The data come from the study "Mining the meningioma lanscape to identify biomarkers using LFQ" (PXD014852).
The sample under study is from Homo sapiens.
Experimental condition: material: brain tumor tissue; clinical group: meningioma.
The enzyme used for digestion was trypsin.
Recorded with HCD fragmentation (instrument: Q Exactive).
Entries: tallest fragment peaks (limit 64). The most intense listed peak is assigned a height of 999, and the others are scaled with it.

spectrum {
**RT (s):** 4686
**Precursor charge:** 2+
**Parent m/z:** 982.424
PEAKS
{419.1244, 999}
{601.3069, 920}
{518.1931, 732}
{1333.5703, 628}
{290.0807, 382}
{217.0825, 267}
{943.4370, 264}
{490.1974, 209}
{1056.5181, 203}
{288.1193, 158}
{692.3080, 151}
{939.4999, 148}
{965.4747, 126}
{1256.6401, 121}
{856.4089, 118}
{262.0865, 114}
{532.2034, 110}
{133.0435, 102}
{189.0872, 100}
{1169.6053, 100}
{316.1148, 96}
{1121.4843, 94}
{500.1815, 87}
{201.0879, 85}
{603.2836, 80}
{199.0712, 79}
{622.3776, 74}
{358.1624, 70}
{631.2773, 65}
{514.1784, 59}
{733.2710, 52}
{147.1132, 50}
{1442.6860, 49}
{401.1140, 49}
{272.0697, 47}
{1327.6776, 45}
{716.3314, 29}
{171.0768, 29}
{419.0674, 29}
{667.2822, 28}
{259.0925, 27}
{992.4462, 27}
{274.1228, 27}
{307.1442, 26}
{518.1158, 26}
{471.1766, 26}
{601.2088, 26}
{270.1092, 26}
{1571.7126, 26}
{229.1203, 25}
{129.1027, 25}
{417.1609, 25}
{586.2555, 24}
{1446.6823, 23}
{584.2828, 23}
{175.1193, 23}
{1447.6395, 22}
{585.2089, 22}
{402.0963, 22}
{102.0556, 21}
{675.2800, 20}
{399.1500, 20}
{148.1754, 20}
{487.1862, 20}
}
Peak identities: 175.1193 [y1] | 601.3069 [y5] | 716.3314 [y6] | 992.4462 [y8] | 1121.4843 [y9] | 1333.5703 [y11] | 667.2822 [y11^2] | 290.0807 [b2] | 419.1244 [b3] | 518.1931 [b4] | 631.2773 [b5] | 584.2828 [y5-NH3] | 272.0697 [b2-H2O] | 401.1140 [b3-H2O] | 500.1815 [b4-H2O] | 133.0435 [a1] | 262.0865 [a2] | 490.1974 [a4] | 603.2836 [a5] | 229.1203 [int(EV)] | 259.0925 [int(EE)] | 358.1624 [int(EEV)] | 471.1766 [int(PDEE)] | 733.2710 [int(PDEEFD)] | 102.0556 [immonium E]
Sequence: C[Carbamidomethyl]EEVIPDEEFDPQNSR
Probability: 99%
Alternative assignments: none in contention
Mods: carbamidomethylation on C1 | Chemical formula: C81H122N22O33S | Calculated monoisotopic mass: 1962.8265 Da | Matched intensity: 63% | Organism: Homo sapiens | Precursor neutral mass: 1962.833 Da | Order not shown by the fragments: C1-E2, P6-D7, E9-F10, P12-S15